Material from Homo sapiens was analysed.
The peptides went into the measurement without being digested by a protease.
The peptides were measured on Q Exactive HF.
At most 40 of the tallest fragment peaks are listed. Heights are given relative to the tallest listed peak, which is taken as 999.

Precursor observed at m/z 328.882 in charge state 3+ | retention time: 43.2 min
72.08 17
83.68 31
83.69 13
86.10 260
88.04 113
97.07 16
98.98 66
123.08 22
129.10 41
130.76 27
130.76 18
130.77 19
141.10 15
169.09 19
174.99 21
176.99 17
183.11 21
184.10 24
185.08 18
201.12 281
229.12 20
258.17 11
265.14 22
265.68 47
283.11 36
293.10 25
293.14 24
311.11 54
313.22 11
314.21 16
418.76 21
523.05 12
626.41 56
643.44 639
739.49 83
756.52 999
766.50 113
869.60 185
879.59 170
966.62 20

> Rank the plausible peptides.
DLIKRARL
Posterior probability: 99%

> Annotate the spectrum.
86.10 -> L/I immonium; 88.04 -> a(1); 201.12 -> a(2); 229.12 -> b(2); 258.17 -> y(4)(2+); 314.21 -> a(3); 418.76 -> b(7)-NH3(2+); 643.44 -> y(5); 739.49 -> y(6)-NH3; 756.52 -> y(6); 869.60 -> y(7)

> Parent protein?
EH domain-containing protein 3 (EHD3, Q9NZN3), residues 296 to 303 (shared; other genes: 2).

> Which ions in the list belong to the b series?
b2.

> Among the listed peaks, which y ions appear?
y4, y5, y6 and y7.